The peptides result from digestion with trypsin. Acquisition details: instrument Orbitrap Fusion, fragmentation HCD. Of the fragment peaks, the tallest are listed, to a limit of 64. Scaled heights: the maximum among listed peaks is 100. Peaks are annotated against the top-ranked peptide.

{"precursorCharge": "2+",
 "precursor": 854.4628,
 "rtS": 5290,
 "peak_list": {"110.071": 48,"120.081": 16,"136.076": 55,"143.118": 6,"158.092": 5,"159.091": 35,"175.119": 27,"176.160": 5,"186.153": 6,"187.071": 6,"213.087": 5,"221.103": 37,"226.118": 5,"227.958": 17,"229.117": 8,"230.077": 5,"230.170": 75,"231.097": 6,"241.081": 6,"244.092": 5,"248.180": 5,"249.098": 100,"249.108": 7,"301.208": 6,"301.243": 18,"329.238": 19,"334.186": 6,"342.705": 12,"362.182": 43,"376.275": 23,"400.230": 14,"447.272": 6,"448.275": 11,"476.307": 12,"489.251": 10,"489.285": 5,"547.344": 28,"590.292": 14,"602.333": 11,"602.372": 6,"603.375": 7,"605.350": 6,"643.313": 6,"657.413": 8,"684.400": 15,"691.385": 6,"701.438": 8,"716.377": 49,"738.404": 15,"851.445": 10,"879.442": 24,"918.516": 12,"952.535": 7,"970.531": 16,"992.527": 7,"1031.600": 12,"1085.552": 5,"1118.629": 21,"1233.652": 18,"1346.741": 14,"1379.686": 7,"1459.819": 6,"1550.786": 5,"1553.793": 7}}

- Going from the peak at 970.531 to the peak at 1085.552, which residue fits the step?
  Gap 115.021: aspartate (D), residue mass 115.027.

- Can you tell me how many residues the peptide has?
  Length: 14 residues.

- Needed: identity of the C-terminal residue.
  R, that is, arginine.

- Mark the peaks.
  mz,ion
175.12,y1
400.23,y4
643.31,y7
970.53,y10
1085.55,y11
1379.69,y13
329.24,b1
476.31,b2
738.40,b4
952.54,b6
158.09,y1-NH3
301.24,a1
120.08,imm. F
230.17,intact tag

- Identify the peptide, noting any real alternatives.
  [TMT6plex]-VFFDITIGGEPAGR (99%)